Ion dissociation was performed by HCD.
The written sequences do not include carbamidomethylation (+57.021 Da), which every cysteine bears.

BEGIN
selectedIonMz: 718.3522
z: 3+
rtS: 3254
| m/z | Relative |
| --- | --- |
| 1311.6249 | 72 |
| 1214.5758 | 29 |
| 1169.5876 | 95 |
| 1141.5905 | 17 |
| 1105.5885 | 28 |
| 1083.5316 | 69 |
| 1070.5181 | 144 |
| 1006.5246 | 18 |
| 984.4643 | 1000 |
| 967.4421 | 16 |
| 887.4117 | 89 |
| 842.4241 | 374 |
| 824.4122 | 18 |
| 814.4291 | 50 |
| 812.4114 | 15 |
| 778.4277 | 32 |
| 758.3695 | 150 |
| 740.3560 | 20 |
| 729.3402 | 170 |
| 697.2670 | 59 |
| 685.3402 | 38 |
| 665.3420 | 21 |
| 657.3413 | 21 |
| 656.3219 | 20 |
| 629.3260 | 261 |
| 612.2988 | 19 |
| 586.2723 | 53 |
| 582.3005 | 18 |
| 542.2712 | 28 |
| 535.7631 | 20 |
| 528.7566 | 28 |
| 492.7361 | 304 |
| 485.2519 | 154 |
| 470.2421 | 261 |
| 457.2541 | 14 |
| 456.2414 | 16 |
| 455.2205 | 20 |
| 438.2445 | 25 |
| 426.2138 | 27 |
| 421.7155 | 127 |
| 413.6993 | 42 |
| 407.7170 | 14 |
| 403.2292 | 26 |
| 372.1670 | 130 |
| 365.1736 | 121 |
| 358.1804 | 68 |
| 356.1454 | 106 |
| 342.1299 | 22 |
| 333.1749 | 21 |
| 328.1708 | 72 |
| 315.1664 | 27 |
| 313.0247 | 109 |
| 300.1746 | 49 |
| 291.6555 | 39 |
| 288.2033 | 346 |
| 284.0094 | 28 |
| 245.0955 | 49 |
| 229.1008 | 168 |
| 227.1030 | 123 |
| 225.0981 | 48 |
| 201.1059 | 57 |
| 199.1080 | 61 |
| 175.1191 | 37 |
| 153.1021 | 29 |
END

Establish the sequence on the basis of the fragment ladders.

The precursor, m/z 718.3522 with charge state 3+, has neutral mass 2152.035 Da.

The y ions, taken from the C-terminus, build up from water plus a proton (19.018):
y1 175.1191: +156.1013 = R
y2 288.2033: +113.0842 = L/I
y3 403.2292: +115.0259 = D
y5 629.3260: +226.0968 = a gap that could be E + P
y6 758.3695: +129.0435 = E
y7 887.4117: +129.0422 = E
y8 984.4643: +97.0526 = P
y9 1083.5316: +99.0673 = V
y10 1214.5758: +131.0442 = M
y11 1311.6249: +97.0491 = P
How far from the last y ion to MH+? 841.42 = a stretch of undetermined residues

Reading the b ions from the N-terminus, with a proton (1.007) as the start:
b2 225.0981: +224.0908 = a gap that could be H + S
b3 372.1670: +147.0689 = F
b4 485.2519: +113.0849 = L/I
b5 582.3005: +97.0486 = P
b6 729.3402: +147.0397 = M(+15.99)
b7 842.4241: +113.0839 = L/I
b9 1070.5181: +228.0940 = a gap that could be D + L/I, or E + V, or M + P, or N + N
b10 1169.5876: +99.0695 = V

These singly charged ions give only part of the sequence: <224.0908>FLPM[+15.9949]LPMVPEE<226.0968>DLR. Each L may be isoleucine.

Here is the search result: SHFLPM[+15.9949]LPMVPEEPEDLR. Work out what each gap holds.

SH weighs 224.091, for the gap of 224.0908.
PE weighs 226.095, for the gap of 226.0968.
Whole peptide: calculated 2152.033 Da, measured 2152.035.

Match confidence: firm
Peak annotations: 175.1191 (y1), 199.1080 (PE-CO internal), 201.1059 (PM-CO internal), 225.0981 (b2), 227.1030 (PE internal), 229.1008 (PM internal), 245.0955 (PM[+15.9949] internal), 288.2033 (y2), 291.6555 (b5²⁺), 315.1664 (y5²⁺), 328.1708 (PMV internal), 342.1299 (PED internal), 356.1454 (PEE internal), 358.1804 (LPM[+15.9949] internal), 365.1736 (b6²⁺), 372.1670 (b3), 403.2292 (y3), 421.7155 (b7²⁺), 457.2541 (a4), 470.2421 (b8²⁺), 485.2519 (b4), 492.7361 (y8²⁺), 535.7631 (b9²⁺), 542.2712 (y9²⁺), 582.3005 (b5), 586.2723 (PM[+15.9949]LPM internal), 612.2988 (y5-NH3), 629.3260 (y5), 656.3219 (y11²⁺), 665.3420 (b6-CH4SO), 685.3402 (PM[+15.9949]LPMV internal), 697.2670 (PEEPED internal), 729.3402 (b6), 740.3560 (y6-H2O), 758.3695 (y6), 778.4277 (b7-CH4SO), 814.4291 (a7), 824.4122 (b7-H2O), 842.4241 (b7), 887.4117 (y7), 967.4421 (y8-NH3), 984.4643 (y8), 1006.5246 (b9-CH4SO), 1070.5181 (b9), 1083.5316 (y9), 1105.5885 (b10-CH4SO), 1141.5905 (a10), 1169.5876 (b10), 1214.5758 (y10), 1311.6249 (y11)